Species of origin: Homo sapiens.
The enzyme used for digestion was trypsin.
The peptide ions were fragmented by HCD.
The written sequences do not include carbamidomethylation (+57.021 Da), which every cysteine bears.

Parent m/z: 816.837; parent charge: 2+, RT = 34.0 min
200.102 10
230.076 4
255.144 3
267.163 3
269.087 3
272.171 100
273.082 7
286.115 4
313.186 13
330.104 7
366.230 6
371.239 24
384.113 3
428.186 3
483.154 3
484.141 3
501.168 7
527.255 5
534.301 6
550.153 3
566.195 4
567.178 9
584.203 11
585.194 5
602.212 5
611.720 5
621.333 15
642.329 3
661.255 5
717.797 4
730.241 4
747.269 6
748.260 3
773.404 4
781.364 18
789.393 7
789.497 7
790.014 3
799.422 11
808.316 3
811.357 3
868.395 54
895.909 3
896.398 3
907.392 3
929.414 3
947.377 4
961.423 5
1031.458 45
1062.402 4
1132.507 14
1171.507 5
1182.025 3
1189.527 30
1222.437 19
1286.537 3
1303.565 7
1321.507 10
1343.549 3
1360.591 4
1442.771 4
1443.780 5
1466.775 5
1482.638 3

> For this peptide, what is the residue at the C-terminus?
R (arginine).

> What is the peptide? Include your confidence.
(carb)-DNGNGTYSCSYVPR
Certainty: secure

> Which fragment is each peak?
  272.171 y2+
  868.395 y7+
  1031.458 y8+
  1189.527 y10+
  371.239 y3+
  781.364 y6+
  621.333 y5+
  1132.507 y9+
  584.203 b6-H2O+
  330.104 b3+
  1303.565 y11+
  501.168 b5+
  273.082 b2+
  747.269 b7-H2O+
  534.301 y4+
  585.194 b6-NH3+
  1171.507 y10-H2O+
  602.212 b6+
  286.115 int(NGN)
  1360.591 y12+
  255.144 y2-NH3+
  1286.537 y11-NH3+
  808.316 precursor-NH3++
  484.141 b5-NH3+
  483.154 b5-H2O+

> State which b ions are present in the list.
b2, b3, b5 and b6.

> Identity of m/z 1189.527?
m/z 1189.527: y10+, the last 10 residues (GTYSCSYVPR), charge 1+.

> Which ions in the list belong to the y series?
y2, y3, y4, y5, y6, y7, y8, y9, y10, y11 and y12.

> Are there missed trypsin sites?
There are none.